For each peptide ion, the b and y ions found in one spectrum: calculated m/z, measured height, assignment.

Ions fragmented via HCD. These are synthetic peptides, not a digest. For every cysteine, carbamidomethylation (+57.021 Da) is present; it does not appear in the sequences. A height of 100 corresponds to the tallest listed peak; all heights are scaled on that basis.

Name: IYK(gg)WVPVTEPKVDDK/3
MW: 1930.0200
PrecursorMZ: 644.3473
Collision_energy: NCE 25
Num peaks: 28
147.113 13 y1
262.140 50 y2
277.155 15 b2
351.195 11 y6 2+
377.167 2 y3
451.250 7 b6 2+
466.240 6 y8 2+
476.235 2 y4
519.293 46 b3
551.308 2 b8 2+
564.301 100 y10 2+
613.835 28 y11 2+
701.383 28 y6
705.372 11 b4
706.875 40 y12 2+
804.440 31 b5
827.944 64 y13 2+
830.425 8 y7
835.451 31 b13 2+
892.965 4 b14 2+
901.493 3 b6
909.475 18 y14 2+
931.473 25 y8
1000.561 4 b7
1030.542 7 y9
1127.594 48 y10
1226.663 6 y11
1230.652 2 b9

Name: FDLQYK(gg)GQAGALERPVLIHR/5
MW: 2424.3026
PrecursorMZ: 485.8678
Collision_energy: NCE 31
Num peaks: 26
156.593 1 y2 2+
175.119 14 y1
213.135 1 y3 2+
263.103 25 b2
312.178 12 y2
367.737 1 y6 2+
376.187 6 b3
378.237 5 y9 3+
401.916 3 y10 3+
420.923 3 y11 3+
425.262 10 y3
444.602 2 y12 3+
445.788 8 y7 2+
504.245 7 b4
510.309 31 y8 2+
538.346 5 y4
566.851 50 y9 2+
587.008 6 y15 3+
602.370 32 y10 2+
630.880 100 y11 2+
641.362 11 y16 3+
666.399 82 y12 2+
730.428 7 y13 2+
734.467 8 y6
758.939 30 y14 2+
880.008 3 y15 2+

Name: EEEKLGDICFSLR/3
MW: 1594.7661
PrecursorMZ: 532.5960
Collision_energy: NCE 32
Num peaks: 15
175.119 13 y1
259.092 2 b2
261.655 2 y4 2+
288.203 5 y2
341.671 12 y5 2+
375.235 44 y3
522.303 100 y4
604.826 6 y10 2+
669.348 5 y11 2+
682.334 79 y5
795.418 8 y6
910.445 2 y7
914.447 2 b8
967.467 11 y8
1080.551 5 y9

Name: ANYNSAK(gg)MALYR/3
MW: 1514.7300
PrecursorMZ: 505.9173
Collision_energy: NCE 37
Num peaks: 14
175.119 34 y1
186.087 26 b2
338.182 31 y2
349.151 5 b3
448.245 4 y6 2+
451.266 44 y3
522.303 89 y4
527.279 3 y8 2+
550.226 2 b5
653.344 100 y5
895.482 21 y6
966.519 11 y7
1053.551 19 y8
1167.594 5 y9

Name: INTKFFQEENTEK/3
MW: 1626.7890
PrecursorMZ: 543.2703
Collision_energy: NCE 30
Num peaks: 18
147.113 23 y1
228.134 3 b2
302.676 2 b5 2+
376.211 5 b6 2+
377.203 15 y3
439.199 2 y7 2+
457.277 4 b4
491.246 39 y4
512.733 2 y8 2+
604.345 14 b5
620.289 44 y5
650.314 7 y10 2+
700.838 6 y11 2+
749.331 100 y6
757.860 25 y12 2+
877.390 33 y7
1024.458 27 y8
1171.527 24 y9

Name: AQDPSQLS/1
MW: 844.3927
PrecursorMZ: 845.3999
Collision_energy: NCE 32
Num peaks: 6
200.103 25 b2
315.130 37 b3
347.193 20 y3
531.277 100 y5
627.273 33 b6
740.357 62 b7

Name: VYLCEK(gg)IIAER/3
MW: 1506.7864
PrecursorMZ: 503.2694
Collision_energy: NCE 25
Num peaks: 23
175.119 7 y1
244.645 5 y4 2+
263.139 30 b2
301.187 2 y5 2+
304.162 7 y2
375.199 48 y3
422.256 7 y6 2+
454.221 7 b6 2+
486.777 3 y7 2+
488.283 69 y4
510.763 6 b7 2+
536.254 2 b4
566.793 38 y8 2+
567.305 14 b8 2+
601.367 30 y5
623.335 100 y9 2+
665.296 2 b5
704.866 43 y10 2+
843.505 7 y6
907.434 14 b6
972.547 9 y7
1020.518 10 b7
1132.578 4 y8

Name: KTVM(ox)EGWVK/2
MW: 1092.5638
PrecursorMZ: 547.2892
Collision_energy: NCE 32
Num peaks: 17
147.113 100 y1
230.150 12 b2
246.181 36 y2
329.218 5 b3
383.184 7 y6 2+
424.702 7 b7 2+
432.261 5 y3
476.254 3 b4
489.282 16 y4
605.296 7 b5
618.325 16 y5
662.318 16 b6
765.360 21 y6
848.397 53 b7
864.428 36 y7
947.466 41 b8
965.476 59 y8